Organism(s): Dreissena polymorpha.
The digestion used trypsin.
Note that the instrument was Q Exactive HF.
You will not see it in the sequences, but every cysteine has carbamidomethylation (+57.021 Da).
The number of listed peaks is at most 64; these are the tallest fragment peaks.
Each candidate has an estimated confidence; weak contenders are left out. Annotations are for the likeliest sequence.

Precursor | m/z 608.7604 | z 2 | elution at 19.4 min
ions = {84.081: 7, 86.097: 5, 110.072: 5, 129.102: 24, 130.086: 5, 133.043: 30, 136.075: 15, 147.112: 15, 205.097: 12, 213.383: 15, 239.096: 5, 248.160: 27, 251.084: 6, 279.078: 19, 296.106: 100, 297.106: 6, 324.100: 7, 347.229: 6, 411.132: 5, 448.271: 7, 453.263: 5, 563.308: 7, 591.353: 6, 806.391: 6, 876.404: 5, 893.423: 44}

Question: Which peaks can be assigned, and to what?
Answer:
84.081 imm(K-NH3)
129.102 y1-H2O
130.086 y1-NH3
133.043 a1
136.075 imm(Y)
147.112 y1
248.160 y2
296.106 a2
324.100 b2
347.229 y3
411.132 b3
448.271 y4
563.308 y5
806.391 y7
876.404 y8-NH3
893.423 y8

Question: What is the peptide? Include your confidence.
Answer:
1. CYSNEDTVTK (prob. 0.99)

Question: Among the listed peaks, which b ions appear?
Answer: b2 and b3.

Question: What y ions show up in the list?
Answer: y1, y2, y3, y4, y5, y7 and y8.

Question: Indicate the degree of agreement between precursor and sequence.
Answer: Calc. m/z 608.7612, error -1.2 ppm.

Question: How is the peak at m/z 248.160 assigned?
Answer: m/z 248.160 represents y2, namely the last 2 residues (TK), charge 1+.